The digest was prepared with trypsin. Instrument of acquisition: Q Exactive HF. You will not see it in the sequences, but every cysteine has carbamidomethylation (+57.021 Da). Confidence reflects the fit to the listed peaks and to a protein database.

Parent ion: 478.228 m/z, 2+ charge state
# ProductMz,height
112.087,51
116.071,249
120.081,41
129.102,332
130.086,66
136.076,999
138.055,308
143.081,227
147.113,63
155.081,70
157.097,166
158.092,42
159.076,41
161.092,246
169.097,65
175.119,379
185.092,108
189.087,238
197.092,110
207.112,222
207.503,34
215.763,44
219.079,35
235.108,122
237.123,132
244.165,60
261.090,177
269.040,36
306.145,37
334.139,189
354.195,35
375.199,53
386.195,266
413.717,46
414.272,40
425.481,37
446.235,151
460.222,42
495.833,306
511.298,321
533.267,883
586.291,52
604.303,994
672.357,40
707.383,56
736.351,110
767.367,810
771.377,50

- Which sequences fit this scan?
  STYASAAER (very high, 99%)

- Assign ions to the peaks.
  112.087: imm(R-NH3) | 136.076: imm(Y) | 143.081: int(AA) | 158.092: y_1-NH3 | 159.076: int(AS) | 161.092: a_2 | 175.119: y_1 | 189.087: b_2 | 207.112: int(YA-CO) | 235.108: int(YA) | 334.139: b_3-H2O | 375.199: y_3 | 446.235: y_4 | 533.267: y_5 | 586.291: y_6-H2O | 604.303: y_6 | 767.367: y_7

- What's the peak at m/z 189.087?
  The annotation at m/z 189.087 is b_2, which stands for the first 2 residues (ST), charge 1+.

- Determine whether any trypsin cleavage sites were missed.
  No missed cleavages.